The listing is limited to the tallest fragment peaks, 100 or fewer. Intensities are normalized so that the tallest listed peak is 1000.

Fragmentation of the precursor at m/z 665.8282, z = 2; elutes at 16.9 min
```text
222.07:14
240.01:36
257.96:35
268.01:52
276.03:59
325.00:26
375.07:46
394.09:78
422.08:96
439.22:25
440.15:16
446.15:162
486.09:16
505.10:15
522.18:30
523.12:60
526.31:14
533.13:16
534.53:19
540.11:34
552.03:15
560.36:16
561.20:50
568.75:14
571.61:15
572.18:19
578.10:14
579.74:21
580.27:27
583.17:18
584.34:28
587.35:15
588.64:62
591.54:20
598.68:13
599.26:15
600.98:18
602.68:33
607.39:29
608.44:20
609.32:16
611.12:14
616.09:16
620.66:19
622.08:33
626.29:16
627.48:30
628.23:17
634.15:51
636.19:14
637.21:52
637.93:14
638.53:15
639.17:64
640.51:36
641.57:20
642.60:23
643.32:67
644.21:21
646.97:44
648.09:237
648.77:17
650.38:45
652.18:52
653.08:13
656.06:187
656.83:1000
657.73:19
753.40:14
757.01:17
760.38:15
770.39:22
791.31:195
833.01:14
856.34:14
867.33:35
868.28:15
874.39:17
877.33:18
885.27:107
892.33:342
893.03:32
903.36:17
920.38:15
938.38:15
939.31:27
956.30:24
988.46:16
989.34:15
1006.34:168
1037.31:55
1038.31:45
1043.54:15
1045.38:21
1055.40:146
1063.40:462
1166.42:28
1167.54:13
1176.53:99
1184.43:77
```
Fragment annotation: y2 +EK (276.03), y3 +Y (439.22), y7 (885.27), y8 +A (956.30), b3 +NFI (375.07), b4 +A (446.15), b8 (892.33), b9 +Y (1055.40), b10 +E (1184.43), y2-H2O (257.96), y3-NH3 (422.08), y7-H2O (867.33), y8-NH3 (939.31), b9-H2O (1037.31), b10-H2O (1166.42), precursor-H2O 2+ (656.83), b10-H2O M+1 (1167.54)
First choice: NFIAM[Oxidation]GKNYEK
Confidence: 0.99
Elemental formula: C59H91N15O18S; Bond coverage: 5 of 10; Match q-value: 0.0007; Source protein: BAR/IMD domain-containing adapter protein 2 (BAIAP2, Q9UQB8); Protein positions: 30-40; Organism: Homo sapiens; Observed mass: 1329.642 Da

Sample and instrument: In terms of species, the sample is from Homo sapiens. Sample details: material: blood serum; extract: polymeric IgA1 fraction. The peptides come from proteins digested with trypsin. Mass spectrometer: LTQ Orbitrap Velos. Fragment masses are of low resolution, good to about 0.5 m/z.